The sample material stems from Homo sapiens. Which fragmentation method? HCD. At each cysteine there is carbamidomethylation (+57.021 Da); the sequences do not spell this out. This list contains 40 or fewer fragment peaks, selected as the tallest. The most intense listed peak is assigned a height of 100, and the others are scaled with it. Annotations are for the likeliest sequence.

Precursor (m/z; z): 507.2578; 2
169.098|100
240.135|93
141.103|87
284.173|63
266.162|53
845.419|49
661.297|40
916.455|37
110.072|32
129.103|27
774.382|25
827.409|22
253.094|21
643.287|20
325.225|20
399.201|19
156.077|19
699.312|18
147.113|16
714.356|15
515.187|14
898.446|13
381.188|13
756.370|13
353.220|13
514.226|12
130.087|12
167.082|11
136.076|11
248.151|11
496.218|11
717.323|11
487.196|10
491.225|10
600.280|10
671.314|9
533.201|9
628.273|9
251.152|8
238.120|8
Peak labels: imm H = 110.072; y(1)-H2O = 129.103; y(1)-NH3 = 130.087; a(2) = 141.103; y(1) = 147.113; b(2) = 169.098; b(3) = 240.135; int. DH = 253.094; y(2)-H2O = 266.162; y(2) = 284.173; a(4) = 325.225; b(4) = 353.220; y(3)-H2O = 381.188; y(3) = 399.201; y(4)-H2O = 496.218; y(4) = 514.226; int. FDDH = 515.187; y(5)-H2O = 643.287; y(5) = 661.297; y(6)-H2O = 756.370; y(6) = 774.382; y(7)-H2O = 827.409; y(7) = 845.419; y(8)-H2O = 898.446; y(8) = 916.455
Interpretation: PAALFDDHK - 99%
Formula: C46H68N12O14
Theoretical neutral mass: 1012.4978 Da
Error: +3.2 ppm
Observed mass: 1012.501 Da